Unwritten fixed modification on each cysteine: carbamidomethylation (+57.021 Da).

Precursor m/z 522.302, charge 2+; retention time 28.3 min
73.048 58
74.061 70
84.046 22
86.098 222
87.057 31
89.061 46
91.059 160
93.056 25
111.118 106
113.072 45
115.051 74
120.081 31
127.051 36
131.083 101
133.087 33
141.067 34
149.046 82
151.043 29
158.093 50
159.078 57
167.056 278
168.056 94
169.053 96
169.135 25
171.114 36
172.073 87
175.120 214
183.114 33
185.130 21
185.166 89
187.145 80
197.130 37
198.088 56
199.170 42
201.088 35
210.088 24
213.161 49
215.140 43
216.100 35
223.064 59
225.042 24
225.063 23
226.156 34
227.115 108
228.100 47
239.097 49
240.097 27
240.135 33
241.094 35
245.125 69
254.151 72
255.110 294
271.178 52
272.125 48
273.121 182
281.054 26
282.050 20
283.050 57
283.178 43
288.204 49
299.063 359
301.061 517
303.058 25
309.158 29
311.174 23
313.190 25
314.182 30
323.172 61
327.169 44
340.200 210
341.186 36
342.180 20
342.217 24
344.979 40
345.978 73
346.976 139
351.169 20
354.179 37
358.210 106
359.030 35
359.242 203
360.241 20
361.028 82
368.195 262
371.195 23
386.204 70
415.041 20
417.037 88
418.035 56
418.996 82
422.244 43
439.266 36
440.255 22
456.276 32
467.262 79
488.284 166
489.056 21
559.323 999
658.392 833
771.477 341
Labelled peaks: y5 559.323 | y6 658.392 | y7 771.477 | b4-H2O 255.110 | b5-H2O 368.195 | imm L/I 86.098 | y1 175.120 | y3 359.242 | b4 273.121 | y4 488.284 | a5 358.210 | internal-GT-CO 131.083 | internal-LV-CO 185.166 | b3 172.073 | internal-TL-CO 187.145 | b6-H2O 467.262 | b2 115.051 | imm T 74.061 | b5 386.204 | a4 245.125 | internal-GT 159.078 | internal-GGT-H2O 198.088 | y2-NH3 271.178 | y1-NH3 158.093 | y2 288.204 | internal-LV 213.161 | internal-AEA 272.125 | internal-TL 215.140 | internal-TL-H2O 197.130 | internal-VA 171.114 | internal-AE 201.088 | internal-GGT 216.100 | internal-GT-H2O 141.067 | y9-H2O 2+ 456.276 | a2 87.057 | y3-NH3 342.217 | internal-VAEA 371.195 | imm E-H2O 84.046 | internal-AI 185.130
Assignment: GGGTLVAEAIR (0.99)
PTMs: none | Intensity explained: 56% | Backbone bonds with an ion: 9 of 10 | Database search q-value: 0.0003 | Protein match: Nucleoprotein (NP, A0A6G9JWQ2) | Protein positions: 246-256 | Stretches of unproven order: none

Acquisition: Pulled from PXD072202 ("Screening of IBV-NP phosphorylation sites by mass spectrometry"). Species listed for the study: Influenza B virus and Influenza B virus (B/Yamanashi/61/2008). Conditions of this sample: strain: B/Yamanashi/61/2008; extract: in-gel tryptic digest. Proteolytic enzyme: trypsin. Measured on Q Exactive.